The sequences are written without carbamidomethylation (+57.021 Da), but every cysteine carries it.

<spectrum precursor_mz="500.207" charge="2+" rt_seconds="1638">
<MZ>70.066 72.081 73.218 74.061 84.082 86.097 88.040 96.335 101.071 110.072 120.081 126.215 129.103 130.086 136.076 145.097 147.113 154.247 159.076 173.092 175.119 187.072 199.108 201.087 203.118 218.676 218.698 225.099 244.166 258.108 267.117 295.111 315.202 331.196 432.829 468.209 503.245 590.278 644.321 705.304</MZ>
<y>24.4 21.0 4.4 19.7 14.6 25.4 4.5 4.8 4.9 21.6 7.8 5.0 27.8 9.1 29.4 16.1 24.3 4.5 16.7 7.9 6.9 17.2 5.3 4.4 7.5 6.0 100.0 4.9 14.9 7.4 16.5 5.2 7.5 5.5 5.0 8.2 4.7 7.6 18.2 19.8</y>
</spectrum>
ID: M(+15.99)FDSGDSPK 0.99
PTMs: oxidation on M1
Calculated monoisotopic mass: 998.4015 Da
Intensity explained: 34%
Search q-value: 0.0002
Taxon: Drosophila melanogaster
Precursor neutral mass: 998.399 Da
Stretches of unproven order: M1-F2, G5-D6
Annotated peaks: immonium P (70.066) | immonium K-NH3 (84.082) | immonium D (88.040) | immonium F (120.081) | y1-H2O (129.103) | y1-NH3 (130.086) | y1 (147.113) | y2 (244.166) | a2 (267.117) | b2 (295.111) | y3 (331.196) | parent-CH4SO^2 (468.209) | y5 (503.245) | y6 (590.278) | y7 (705.304)

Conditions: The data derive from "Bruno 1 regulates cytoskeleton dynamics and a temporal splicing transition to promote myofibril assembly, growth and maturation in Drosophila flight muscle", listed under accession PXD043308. Species sampled: Drosophila melanogaster. Conditions of this sample: material: flight muscle. Protein digestion was performed with trypsin. The fragmentation method was HCD, and the measurements were made on Q Exactive HF.